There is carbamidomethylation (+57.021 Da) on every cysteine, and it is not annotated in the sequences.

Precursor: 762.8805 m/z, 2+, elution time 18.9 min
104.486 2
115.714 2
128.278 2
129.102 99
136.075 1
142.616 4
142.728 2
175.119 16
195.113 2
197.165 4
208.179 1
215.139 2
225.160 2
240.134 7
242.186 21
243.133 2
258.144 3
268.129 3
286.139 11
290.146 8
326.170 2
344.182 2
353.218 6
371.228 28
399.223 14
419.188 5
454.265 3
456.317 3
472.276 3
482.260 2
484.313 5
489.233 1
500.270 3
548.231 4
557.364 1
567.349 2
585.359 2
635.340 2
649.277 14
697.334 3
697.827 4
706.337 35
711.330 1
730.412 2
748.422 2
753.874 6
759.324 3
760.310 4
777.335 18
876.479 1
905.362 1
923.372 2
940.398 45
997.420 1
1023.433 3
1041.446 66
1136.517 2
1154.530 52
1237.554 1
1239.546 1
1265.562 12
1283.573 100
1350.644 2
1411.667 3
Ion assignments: 136.08 -> Y immonium, 175.12 -> y1, 215.14 -> int. LT, 225.16 -> b2-NH3, 240.13 -> int. KE-H2O, 242.19 -> b2, 243.13 -> int. EL, 258.14 -> int. KE, 290.15 -> y2, 326.17 -> int. ELT-H2O, 344.18 -> int. ELT, 353.22 -> b3-H2O, 371.23 -> b3, 419.19 -> y3, 456.32 -> a4, 472.28 -> int. KELT, 484.31 -> b4, 548.23 -> y4, 557.36 -> a5, 567.35 -> b5-H2O, 585.36 -> b5, 649.28 -> y5, 697.33 -> y11-H2O++, 697.83 -> y11-NH3++, 706.34 -> y11++, 730.41 -> b6-H2O, 748.42 -> b6, 753.87 -> p-H2O++, 759.32 -> y6-H2O, 760.31 -> y6-NH3, 777.34 -> y6, 876.48 -> b7, 923.37 -> y7-NH3, 940.40 -> y7, 1023.43 -> y8-H2O, 1041.45 -> y8, 1136.52 -> y9-H2O, 1154.53 -> y9, 1265.56 -> y10-H2O, 1283.57 -> y10, 1350.64 -> b11, 1411.67 -> y11
Peptide: IKELTYQTEEDR
Posterior probability: 99%
Not ruled out: none
Mods: none
Chemical formula: C65H105N17O25
Monoisotopic mass: 1523.7468 Da
Precursor mass error: -0.2 ppm
Intensity explained: 75%
Bonds covered: 11 of 11
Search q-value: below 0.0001
Organism: Homo sapiens

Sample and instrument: Sample: Homo sapiens. The sample: material: right atrium biopsy; clinical group: mitral valve regurgitation; fraction: 6. Enzymatic digestion was performed using trypsin. Fragment spectra were generated by HCD and measured on Q Exactive.